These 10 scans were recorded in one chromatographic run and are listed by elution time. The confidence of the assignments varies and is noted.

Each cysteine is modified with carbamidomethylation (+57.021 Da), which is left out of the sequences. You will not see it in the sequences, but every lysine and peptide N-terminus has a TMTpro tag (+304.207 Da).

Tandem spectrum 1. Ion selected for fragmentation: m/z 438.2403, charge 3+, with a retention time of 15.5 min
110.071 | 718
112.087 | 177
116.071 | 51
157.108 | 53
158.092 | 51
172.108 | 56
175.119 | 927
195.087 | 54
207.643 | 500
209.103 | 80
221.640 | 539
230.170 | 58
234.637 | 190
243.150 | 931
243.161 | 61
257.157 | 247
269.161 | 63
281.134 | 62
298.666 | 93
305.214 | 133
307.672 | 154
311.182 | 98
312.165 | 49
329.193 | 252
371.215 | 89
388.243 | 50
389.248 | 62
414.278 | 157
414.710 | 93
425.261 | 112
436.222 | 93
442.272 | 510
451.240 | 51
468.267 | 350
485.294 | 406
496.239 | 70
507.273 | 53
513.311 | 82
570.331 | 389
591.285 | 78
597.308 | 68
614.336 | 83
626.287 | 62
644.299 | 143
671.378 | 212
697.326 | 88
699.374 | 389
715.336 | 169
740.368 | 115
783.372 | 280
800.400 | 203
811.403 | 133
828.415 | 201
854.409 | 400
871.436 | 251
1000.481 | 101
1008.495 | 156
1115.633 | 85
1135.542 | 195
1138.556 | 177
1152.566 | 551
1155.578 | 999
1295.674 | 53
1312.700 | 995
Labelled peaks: 110.071 (imm H); 112.087 (imm R-17); 157.108 (y1-18); 158.092 (y1-17); 175.119 (y1); 221.640 (b1(2+)); 234.637 (y4-17(2+)); 243.150 (y4(2+)); 257.157 (b2(2+)); 298.666 (y5-18(2+)); 305.214 (intact tag); 307.672 (y5(2+)); 311.182 (internal PGR); 371.215 (y3-17); 388.243 (y3); 414.278 (a1); 414.710 (b5(2+)); 436.222 (y8(2+)); 442.272 (b1); 468.267 (y4-17); 485.294 (y4); 513.311 (b2); 570.331 (b3); 597.308 (y5-17); 614.336 (y5); 671.378 (a4); 699.374 (b4); 783.372 (y7-17); 800.400 (y7); 828.415 (b5); 854.409 (y8-17); 871.436 (y8); 1312.700 (p)
Possible peptides:
- HAGEEPGRR | 99%
Modified residues: only the fixed ones; Monoisotopic mass: 1311.6968 Da; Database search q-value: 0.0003

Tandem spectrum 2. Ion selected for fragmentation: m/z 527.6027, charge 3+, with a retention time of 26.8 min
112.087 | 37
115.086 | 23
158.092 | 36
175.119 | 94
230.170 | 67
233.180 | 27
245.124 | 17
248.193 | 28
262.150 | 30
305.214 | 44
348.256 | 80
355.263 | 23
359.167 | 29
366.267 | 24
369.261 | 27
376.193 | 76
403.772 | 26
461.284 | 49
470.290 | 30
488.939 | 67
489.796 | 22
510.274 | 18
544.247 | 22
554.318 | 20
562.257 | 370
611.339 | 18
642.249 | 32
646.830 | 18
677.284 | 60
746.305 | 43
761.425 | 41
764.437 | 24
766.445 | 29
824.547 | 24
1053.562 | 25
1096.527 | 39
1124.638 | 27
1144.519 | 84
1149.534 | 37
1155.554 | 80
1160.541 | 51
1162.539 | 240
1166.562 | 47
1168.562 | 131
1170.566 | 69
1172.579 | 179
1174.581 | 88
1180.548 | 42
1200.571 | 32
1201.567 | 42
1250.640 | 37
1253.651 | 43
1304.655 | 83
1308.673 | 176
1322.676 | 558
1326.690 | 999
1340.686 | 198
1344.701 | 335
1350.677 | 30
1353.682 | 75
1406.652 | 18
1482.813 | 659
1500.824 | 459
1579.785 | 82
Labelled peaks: 112.087 (imm R-17); 158.092 (y1-17); 175.119 (y1); 245.124 (y2-17); 262.150 (y2); 305.214 (intact tag); 359.167 (y3-17); 369.261 (b1(2+)); 376.193 (y3); 403.772 (b2-98(2+)); 461.284 (b3-98(2+)); 489.796 (b4-98(2+)); 510.274 (b3(2+)); 544.247 (y5-18); 554.318 (b5-98(2+)); 562.257 (y5); 611.339 (b6-98(2+)); 677.284 (y6); 746.305 (y7-98)
Possible peptides:
- KS[Phospho]DGENSR | 90%
Modified residues: phosphorylation on S2; Monoisotopic mass: 1579.7852 Da; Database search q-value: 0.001

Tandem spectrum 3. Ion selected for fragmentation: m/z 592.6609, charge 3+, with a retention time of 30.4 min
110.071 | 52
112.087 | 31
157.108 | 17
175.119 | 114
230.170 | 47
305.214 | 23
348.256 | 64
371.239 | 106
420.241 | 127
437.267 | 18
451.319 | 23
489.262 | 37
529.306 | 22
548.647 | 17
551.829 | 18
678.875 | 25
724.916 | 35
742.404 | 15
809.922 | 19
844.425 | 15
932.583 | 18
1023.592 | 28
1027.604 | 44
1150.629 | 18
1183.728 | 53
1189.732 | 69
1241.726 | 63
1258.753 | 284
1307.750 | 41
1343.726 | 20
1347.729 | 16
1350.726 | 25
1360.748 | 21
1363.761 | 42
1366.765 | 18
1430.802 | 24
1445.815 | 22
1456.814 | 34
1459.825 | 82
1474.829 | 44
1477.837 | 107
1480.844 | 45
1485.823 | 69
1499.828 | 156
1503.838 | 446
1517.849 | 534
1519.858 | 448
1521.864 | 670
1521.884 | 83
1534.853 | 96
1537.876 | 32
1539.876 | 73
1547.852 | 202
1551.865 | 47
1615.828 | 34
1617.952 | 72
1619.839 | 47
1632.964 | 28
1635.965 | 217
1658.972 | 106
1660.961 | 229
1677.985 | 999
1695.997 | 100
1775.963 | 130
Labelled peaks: 112.087 (imm R-17); 157.108 (y1-18); 175.119 (y1); 305.214 (intact tag); 371.239 (y3); 420.241 (b1); 489.262 (b2-98); 678.875 (y8(2+)); 932.583 (y5); 1189.732 (y7); 1258.753 (y8-98); 1307.750 (b6-98); 1775.963 (p)
Possible peptides:
- DS[Phospho]TRKEPVR | 85%
Modified residues: phosphorylation on S2; Monoisotopic mass: 1774.9588 Da; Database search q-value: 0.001

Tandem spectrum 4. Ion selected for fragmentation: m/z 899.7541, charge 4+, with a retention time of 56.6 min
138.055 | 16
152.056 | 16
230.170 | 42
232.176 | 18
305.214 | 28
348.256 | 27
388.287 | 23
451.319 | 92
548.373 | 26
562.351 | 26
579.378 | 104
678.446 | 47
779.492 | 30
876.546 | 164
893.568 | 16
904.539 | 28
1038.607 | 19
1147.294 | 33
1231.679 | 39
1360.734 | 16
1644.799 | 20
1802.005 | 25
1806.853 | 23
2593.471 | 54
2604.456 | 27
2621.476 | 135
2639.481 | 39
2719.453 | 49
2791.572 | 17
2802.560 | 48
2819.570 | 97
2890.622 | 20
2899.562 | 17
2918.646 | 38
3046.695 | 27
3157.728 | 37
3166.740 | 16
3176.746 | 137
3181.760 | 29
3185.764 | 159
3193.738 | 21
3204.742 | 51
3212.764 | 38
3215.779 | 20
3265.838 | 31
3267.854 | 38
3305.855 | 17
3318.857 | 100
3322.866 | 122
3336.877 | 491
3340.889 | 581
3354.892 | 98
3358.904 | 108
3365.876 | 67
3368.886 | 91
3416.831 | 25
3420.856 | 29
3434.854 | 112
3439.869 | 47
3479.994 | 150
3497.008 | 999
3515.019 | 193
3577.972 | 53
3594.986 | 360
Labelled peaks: 305.214 (intact tag); 451.319 (y1); 562.351 (y2-17); 579.378 (y2); 678.446 (y3); 779.492 (y4); 876.546 (y5); 893.568 (b3-98); 1360.734 (b16(2+)); 1802.005 (y14)
Possible peptides:
- S[Phospho]KSQNKENLRPASSAEPTVQK | 40%
- SKS[Phospho]QNKENLRPASSAEPTVQK | 40%

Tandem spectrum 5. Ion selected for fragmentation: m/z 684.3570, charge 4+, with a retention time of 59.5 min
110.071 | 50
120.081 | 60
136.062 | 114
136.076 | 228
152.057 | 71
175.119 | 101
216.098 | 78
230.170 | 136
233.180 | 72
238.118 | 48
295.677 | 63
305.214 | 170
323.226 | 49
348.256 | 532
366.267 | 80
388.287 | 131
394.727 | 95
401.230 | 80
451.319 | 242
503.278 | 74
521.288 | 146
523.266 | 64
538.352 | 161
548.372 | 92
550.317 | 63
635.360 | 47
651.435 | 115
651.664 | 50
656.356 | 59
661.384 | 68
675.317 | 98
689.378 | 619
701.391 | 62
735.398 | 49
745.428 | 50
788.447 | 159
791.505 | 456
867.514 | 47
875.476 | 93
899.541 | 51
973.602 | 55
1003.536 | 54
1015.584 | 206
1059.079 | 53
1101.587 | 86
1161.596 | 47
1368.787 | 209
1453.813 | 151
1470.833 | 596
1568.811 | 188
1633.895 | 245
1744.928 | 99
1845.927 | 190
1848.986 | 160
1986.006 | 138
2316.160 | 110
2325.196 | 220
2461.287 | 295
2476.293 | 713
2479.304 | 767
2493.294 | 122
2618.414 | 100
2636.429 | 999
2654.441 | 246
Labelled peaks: 136.076 (imm Y); 175.119 (y1); 305.214 (intact tag); 503.278 (b2-18); 521.288 (b2); 661.384 (a4); 689.378 (b4); 788.447 (b5); 791.505 (y4); 875.476 (b6); 973.602 (y6-98); 1003.536 (b7); 1470.833 (y10-98); 1568.811 (y10); 1633.895 (y11-98); 1845.927 (b14-98); 1848.986 (y13-98)
Possible peptides:
- ESPAVSQYPEDRLS[Phospho]PSKR | 99%
Modified residues: phosphorylation on S14; Monoisotopic mass: 2733.3984 Da; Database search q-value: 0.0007

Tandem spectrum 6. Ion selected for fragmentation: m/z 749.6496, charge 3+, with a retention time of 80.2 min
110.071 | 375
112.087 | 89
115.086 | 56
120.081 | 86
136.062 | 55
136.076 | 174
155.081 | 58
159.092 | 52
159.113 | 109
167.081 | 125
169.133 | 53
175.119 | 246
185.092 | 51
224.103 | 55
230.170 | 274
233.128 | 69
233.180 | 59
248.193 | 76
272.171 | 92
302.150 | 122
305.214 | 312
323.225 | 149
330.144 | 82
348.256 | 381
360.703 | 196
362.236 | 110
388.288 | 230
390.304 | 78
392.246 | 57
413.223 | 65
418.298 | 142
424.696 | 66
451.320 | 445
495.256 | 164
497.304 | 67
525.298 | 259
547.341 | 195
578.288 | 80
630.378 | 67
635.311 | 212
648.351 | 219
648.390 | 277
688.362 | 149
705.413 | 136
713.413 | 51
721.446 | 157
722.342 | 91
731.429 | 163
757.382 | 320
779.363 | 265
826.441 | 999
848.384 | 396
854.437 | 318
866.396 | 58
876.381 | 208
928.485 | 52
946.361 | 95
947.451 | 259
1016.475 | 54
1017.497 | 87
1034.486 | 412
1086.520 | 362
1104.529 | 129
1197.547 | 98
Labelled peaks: 112.087 (imm R-17); 136.076 (imm Y); 175.119 (y1); 305.214 (intact tag); 362.236 (b1); 424.696 (y10-98(2+)); 497.304 (a2); 525.298 (b2); 578.288 (y6); 635.311 (y7); 688.362 (b3); 722.342 (y8); 757.382 (b4-98); 779.363 (y9); 848.384 (y10-98); 854.437 (b5-98); 946.361 (y10); 947.451 (y11-98); 1017.497 (b6-98); 1034.486 (y12-98); 1104.529 (b7-98); 1197.547 (y13-98)
Possible peptides:
- GYYS[Phospho]PYSVS[Phospho]GSGSTAGSR | 99%
Modified residues: phosphorylation on S4 and phosphorylation on S9; Monoisotopic mass: 2245.9255 Da; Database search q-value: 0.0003

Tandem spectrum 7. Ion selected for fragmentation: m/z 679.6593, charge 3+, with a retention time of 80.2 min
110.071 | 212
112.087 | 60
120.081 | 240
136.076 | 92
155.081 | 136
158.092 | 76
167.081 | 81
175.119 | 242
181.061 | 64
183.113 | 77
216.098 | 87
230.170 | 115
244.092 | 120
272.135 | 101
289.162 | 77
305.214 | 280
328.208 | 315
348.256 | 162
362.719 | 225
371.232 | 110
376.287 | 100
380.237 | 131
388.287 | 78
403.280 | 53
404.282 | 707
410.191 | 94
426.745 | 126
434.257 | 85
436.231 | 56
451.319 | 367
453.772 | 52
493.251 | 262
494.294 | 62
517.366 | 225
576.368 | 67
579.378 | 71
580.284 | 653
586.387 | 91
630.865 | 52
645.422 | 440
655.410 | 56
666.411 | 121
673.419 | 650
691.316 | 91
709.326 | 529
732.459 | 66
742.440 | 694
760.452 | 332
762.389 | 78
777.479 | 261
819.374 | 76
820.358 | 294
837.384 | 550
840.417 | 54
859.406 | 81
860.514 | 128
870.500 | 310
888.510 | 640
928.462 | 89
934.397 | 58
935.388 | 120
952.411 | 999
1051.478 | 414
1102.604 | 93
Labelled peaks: 112.087 (imm R-17); 120.081 (imm F); 158.092 (y1-17); 175.119 (y1); 216.098 (internal SQ); 244.092 (internal DQ); 272.135 (y2-17); 289.162 (y2); 305.214 (intact tag); 376.287 (a1); 404.282 (b1); 410.191 (y7-18(2+)); 436.231 (y3); 493.251 (y4); 517.366 (b2); 580.284 (y5); 586.387 (b3-98); 673.419 (b4-98); 691.316 (y6-18); 709.326 (y6); 760.452 (b5-98); 819.374 (y7-18); 820.358 (y7-17); 837.384 (y7); 840.417 (b5-18); 888.510 (b6-98); 934.397 (y8-18); 935.388 (y8-17); 952.411 (y8); 1051.478 (y9); 1102.604 (b8-98)
Possible peptides:
- VIS[Phospho]SSQVDQESGFNR | 75%
- VISS[Phospho]SQVDQESGFNR | 15%
- VISSS[Phospho]QVDQESGFNR | 5%

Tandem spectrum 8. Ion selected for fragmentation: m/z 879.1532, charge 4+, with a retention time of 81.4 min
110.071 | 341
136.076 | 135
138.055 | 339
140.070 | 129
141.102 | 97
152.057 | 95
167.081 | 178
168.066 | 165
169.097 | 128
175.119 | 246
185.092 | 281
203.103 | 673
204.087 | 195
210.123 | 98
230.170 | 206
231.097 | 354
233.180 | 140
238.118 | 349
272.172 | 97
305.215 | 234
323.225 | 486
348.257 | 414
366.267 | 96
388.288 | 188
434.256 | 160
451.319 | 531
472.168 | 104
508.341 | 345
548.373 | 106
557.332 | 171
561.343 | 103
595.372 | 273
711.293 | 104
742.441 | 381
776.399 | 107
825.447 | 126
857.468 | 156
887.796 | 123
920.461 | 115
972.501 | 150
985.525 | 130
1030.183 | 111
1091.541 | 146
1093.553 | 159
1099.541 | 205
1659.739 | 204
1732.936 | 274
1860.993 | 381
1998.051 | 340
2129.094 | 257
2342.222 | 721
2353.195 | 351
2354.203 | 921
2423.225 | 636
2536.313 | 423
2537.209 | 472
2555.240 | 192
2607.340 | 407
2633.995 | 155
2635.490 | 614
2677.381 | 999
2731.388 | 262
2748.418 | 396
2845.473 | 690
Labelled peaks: 110.071 (imm H); 305.215 (intact tag); 451.319 (y1); 508.341 (y2); 595.372 (y3); 742.441 (y4); 857.468 (y5); 985.525 (y6)
Possible peptides:
- TEGDS[Phospho]PAAALS[Phospho]PQMHQESVQQDFSGK | 40%
- T[Phospho]EGDS[Phospho]PAAALSPQMHQESVQQDFSGK | 15%
- TEGDS[Phospho]PAAALSPQMHQES[Phospho]VQQDFSGK | 5%

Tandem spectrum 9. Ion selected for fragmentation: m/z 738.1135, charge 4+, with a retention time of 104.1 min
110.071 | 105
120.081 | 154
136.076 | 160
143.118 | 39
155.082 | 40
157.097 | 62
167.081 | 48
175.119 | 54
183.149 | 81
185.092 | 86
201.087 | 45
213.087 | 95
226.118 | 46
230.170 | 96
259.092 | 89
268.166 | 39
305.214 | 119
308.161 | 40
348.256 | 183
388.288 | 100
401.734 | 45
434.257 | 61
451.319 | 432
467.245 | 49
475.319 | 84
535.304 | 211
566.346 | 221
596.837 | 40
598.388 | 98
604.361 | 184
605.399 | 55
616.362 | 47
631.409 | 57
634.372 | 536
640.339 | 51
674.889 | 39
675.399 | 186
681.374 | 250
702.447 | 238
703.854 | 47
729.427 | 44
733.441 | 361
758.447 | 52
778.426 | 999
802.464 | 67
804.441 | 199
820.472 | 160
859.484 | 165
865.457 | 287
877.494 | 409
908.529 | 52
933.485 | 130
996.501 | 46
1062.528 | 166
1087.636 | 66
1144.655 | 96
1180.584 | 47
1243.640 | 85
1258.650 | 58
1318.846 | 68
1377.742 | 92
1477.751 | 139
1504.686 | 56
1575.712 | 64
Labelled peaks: 155.082 (internal GP); 157.097 (internal PS-28); 167.081 (internal PS-18); 185.092 (internal PS); 213.087 (internal PD); 268.166 (internal GPL); 305.214 (intact tag); 434.257 (b1); 451.319 (y1); 535.304 (b2); 566.346 (y2); 616.362 (b3-18); 634.372 (b3); 681.374 (y3); 733.441 (b4); 778.426 (y4); 802.464 (b5-18); 820.472 (b5); 859.484 (b6-18); 865.457 (y5); 877.494 (b6); 996.501 (y6); 1087.636 (b8); 1144.655 (b9); 1180.584 (y8)
Possible peptides:
- ETVVSGPLGIEDTS[Phospho]PSMSPDDK | 85%
- ETVVSGPLGIEDT[Phospho]SPSMSPDDK | 10%
Modified residues: phosphorylation on S14; Monoisotopic mass: 2948.4223 Da

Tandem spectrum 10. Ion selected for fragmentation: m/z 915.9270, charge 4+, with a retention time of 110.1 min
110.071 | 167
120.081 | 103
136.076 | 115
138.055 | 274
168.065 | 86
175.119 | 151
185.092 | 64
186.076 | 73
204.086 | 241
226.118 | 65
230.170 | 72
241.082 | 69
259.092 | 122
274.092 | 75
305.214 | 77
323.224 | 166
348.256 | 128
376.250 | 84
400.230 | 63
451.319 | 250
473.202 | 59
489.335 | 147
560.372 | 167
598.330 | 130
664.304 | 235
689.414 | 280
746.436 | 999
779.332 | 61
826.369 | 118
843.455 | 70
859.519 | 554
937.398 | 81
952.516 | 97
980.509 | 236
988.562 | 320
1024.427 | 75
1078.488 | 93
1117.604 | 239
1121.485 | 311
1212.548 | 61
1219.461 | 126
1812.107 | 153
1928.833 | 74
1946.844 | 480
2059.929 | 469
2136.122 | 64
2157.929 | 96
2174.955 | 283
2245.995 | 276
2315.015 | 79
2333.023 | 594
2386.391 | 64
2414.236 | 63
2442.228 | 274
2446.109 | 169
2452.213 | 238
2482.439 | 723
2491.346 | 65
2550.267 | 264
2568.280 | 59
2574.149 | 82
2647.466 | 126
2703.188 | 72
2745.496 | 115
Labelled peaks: 120.081 (imm F); 175.119 (y1); 185.092 (internal PS); 226.118 (internal PQ); 241.082 (internal EE-18); 259.092 (internal EE); 305.214 (intact tag); 348.256 (a1); 376.250 (b1); 489.335 (b2); 560.372 (b3); 664.304 (y6-98); 689.414 (b4); 746.436 (b5); 779.332 (y7-98); 859.519 (b6); 937.398 (y9-98); 988.562 (b7); 1024.427 (y10-98); 1117.604 (b8); 1121.485 (y11-98); 1219.461 (y11); 1946.844 (y18-98); 2059.929 (y19-98); 2174.955 (y20-98); 2245.995 (y21-98); 2333.023 (y22-98); 2414.236 (a20); 2442.228 (b20); 2446.109 (y23-98)
Possible peptides:
- AIAEGIEELSADLPQREEGEPSSADFGS[Phospho]SER | 55%
- AIAEGIEELSADLPQREEGEPSSADFGSS[Phospho]ER | 45%

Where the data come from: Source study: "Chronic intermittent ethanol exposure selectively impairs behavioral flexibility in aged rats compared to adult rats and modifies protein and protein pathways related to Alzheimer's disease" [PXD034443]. The sample under study is from Rattus norvegicus. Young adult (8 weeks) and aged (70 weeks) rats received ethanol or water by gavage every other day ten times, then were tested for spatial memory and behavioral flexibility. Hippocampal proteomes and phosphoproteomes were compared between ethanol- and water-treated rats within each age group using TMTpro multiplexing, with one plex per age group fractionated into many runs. Recorded for this sample: material: hippocampus; time: aged (70 weeks old at start); extract: phosphopeptide enrichment; tmt mix: ethanol gavage and water gavage rats; fraction: 5. The digestion used trypsin. Source instrument: Q Exactive HF.